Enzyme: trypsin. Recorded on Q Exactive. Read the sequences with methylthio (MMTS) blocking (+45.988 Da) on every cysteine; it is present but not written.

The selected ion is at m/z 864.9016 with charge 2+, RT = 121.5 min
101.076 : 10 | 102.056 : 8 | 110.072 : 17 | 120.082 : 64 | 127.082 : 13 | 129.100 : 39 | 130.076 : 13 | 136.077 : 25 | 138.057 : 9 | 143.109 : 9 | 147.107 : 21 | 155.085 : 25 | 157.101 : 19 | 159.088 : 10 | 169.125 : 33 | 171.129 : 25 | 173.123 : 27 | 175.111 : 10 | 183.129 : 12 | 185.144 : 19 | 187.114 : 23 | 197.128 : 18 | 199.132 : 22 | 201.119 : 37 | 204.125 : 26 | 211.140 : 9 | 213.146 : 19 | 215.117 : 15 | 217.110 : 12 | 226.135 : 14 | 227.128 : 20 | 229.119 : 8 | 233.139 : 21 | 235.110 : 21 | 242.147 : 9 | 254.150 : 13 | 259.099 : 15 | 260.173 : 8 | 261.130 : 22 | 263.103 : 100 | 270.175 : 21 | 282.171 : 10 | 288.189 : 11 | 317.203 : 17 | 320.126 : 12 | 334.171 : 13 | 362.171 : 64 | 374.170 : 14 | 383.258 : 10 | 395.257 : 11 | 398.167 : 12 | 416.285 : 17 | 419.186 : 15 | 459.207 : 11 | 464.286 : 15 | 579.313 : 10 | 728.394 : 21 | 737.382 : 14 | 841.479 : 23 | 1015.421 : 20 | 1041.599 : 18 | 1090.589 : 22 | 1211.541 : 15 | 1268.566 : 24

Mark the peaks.
464.286 y4, 579.313 y5, 737.382 y7, 1015.421 y9, 1211.541 y11, 1268.566 y12, 263.103 b2, 362.171 b3, 235.110 a2, 254.150 VGP internal, 102.056 E immonium, 120.082 F immonium

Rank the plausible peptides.
FDVVGPVCESADFLGK [confident, 99%]

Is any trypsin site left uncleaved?
It has none.